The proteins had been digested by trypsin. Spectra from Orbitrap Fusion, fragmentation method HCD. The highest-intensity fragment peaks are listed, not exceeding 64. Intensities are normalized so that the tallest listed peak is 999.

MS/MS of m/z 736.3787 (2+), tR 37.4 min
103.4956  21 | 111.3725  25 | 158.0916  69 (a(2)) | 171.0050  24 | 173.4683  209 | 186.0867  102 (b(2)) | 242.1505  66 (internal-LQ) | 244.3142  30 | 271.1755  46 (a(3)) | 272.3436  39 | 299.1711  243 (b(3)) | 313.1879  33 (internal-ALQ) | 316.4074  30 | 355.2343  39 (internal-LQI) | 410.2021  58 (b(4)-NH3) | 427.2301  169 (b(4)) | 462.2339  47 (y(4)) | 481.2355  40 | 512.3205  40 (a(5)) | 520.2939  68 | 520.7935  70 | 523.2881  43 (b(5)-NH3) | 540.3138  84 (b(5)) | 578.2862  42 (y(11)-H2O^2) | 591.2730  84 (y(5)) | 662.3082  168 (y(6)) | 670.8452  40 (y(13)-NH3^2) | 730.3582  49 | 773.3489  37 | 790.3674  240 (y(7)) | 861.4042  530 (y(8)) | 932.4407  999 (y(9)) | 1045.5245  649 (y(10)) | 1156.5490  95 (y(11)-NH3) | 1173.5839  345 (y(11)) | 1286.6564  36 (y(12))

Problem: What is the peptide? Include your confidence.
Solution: {"NALQIAAQAEETGR": "99%"}

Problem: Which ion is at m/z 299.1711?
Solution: m/z 299.1711: b(3), the first 3 residues (NAL), charge 1+.

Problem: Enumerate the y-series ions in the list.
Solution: y4, y5, y6, y7, y8, y9, y10, y11 and y12.

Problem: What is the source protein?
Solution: SNAP-25 ue, t-SNARE component Sec9 (sec9, B6JWP8), residues 173 to 186.

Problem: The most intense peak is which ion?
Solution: The ion y(9) accounts for m/z 932.4407: the last 9 residues (AAQAEETGR), charge 1+.